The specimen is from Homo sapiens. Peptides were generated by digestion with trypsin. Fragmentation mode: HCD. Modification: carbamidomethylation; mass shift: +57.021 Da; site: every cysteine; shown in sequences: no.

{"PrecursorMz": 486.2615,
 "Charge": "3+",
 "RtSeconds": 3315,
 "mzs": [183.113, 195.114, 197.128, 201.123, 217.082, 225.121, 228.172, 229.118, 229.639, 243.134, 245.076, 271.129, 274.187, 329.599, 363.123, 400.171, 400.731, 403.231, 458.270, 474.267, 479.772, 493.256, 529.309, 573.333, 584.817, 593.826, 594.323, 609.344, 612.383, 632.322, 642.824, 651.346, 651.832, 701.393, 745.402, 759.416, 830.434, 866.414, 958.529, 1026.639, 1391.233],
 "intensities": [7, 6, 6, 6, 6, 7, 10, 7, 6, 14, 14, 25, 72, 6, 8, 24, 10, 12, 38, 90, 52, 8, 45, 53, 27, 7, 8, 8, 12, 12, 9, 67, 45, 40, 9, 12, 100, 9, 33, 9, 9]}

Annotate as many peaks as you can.
274.187 is y2+ +VR; 403.231 is y3+ +E; 474.267 is y4+ +A; 573.333 is y5+ +V; 701.393 is y6+ +Q; 830.434 is y7+ +E; 958.529 is y8+ +K; 479.772 is y8++; 529.309 is y9++ +V; 593.826 is y10++ +E; 651.346 is y11++ +D; 271.129 is b2+ +[+42.0106]-LD; 400.171 is b3+ +E; 584.817 is y10-H2O++; 642.824 is y11-NH3++; 866.414 is b7-H2O+; 243.134 is a2+; 201.123 is int EV-CO; 217.082 is int DE-CO; 228.172 is int VK; 229.118 is int EV; 245.076 is int DE; 594.323 is y10++ isotope

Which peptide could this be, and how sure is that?
[+42.0106]-LDEVKEQVAEVR, very high